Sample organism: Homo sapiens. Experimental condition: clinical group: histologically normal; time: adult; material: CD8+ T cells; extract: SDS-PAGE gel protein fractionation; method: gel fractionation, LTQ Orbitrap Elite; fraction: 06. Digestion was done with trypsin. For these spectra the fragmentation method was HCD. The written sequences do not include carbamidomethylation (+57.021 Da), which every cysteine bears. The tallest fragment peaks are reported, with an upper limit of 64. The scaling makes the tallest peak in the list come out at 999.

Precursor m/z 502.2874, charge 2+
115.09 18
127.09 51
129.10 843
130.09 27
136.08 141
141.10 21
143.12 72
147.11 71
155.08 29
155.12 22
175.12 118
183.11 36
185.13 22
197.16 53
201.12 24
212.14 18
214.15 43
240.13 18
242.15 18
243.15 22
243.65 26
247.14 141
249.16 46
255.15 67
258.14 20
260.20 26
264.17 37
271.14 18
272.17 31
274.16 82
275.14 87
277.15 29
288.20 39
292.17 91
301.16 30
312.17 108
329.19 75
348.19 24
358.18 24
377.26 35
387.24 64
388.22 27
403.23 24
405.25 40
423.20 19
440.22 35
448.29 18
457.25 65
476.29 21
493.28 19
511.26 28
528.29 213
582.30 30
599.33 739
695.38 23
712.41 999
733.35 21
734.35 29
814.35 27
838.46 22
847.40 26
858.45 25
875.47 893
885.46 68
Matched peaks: 175.12 [y1] | 272.17 [y2] | 329.19 [y3] | 457.25 [y4] | 528.29 [y5] | 599.33 [y6] | 712.41 [y7] | 875.47 [y8] | 292.17 [b2] | 405.25 [b3] | 476.29 [b4] | 255.15 [y2-NH3] | 312.17 [y3-NH3] | 440.22 [y4-NH3] | 511.26 [y5-NH3] | 582.30 [y6-NH3] | 695.38 [y7-NH3] | 348.19 [y7-NH3^2] | 858.45 [y8-NH3] | 274.16 [b2-H2O] | 275.14 [b2-NH3] | 387.24 [b3-H2O] | 388.22 [b3-NH3] | 264.17 [a2] | 377.26 [a3] | 448.29 [a4] | 493.28 [parent-H2O^2] | 127.09 [internal GP-CO] | 155.08 [internal GP] | 185.13 [internal IA] | 249.16 [internal YI-CO] | 271.14 [internal AAQ] | 277.15 [internal YI] | 136.08 [Imm-Y]
Candidates, best first:
#1 KYIAAQGPR - almost certain, 99%
Chemical formula: C45H74N14O12 | Calculated monoisotopic mass: 1002.5611 Da | Precursor error: -0.8 ppm | Protein match: Receptor-type tyrosine-protein phosphatase C (PTPRC, P08575) | Position in protein: 721-729 | Taxon: Homo sapiens